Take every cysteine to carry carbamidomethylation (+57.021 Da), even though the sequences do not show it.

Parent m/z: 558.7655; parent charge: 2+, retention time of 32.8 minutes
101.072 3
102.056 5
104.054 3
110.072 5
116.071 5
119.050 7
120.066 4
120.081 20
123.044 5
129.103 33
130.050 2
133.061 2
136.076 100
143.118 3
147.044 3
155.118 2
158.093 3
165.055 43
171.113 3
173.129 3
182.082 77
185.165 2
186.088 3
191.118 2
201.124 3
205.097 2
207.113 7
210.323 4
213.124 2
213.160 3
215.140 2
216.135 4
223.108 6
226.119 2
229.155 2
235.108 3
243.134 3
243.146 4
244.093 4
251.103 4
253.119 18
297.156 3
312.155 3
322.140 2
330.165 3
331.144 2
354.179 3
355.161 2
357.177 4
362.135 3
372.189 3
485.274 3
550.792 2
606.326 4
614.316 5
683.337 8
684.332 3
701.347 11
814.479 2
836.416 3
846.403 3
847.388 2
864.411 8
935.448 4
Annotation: 182.08 y1 +Y | 253.12 y2 +A | 243.15 b2 +KN | 372.19 b3 +E | 485.27 b4 +L | 614.32 b5 +E | 701.35 b6 +S | 864.41 b7 +Y | 935.45 b8 +A | 235.11 y2-H2O | 226.12 b2-NH3 | 354.18 b3-H2O | 355.16 b3-NH3 | 683.34 b6-H2O | 846.40 b7-H2O | 847.39 b7-NH3 | 836.42 a7 | 215.14 EL-CO internal | 223.11 SY-CO internal | 243.13 EL internal | 244.09 NE internal | 251.10 SY internal | 312.16 LES-H2O internal | 322.14 SYA internal | 330.17 LES internal | 357.18 NEL internal | 102.06 imm E | 136.08 imm Y
Shortlist:
  KNELESYAY 0.99
PTMs: none; Theoretical neutral mass: 1115.5135 Da; Precursor error: +2.6 ppm; Explained intensity: 60%; Peptide ends: one end was not made by the enzyme

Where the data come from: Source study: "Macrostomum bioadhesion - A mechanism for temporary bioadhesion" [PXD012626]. The specimen is from Macrostomum lignano. Footprint, tail tissue or PNA pull-down proteins reduced (DTT), alkylated (iodoacetamide), digested with trypsin, chymotrypsin, V8, LysC or LysN, ZipTip C18 cleanup; nano-HPLC C18 column coupled to Q Exactive. The sample: strain: DV1; material: tail tissue; extract: deglycosylated. The enzyme used for digestion was Lys-N. Acquired on Q Exactive with HCD.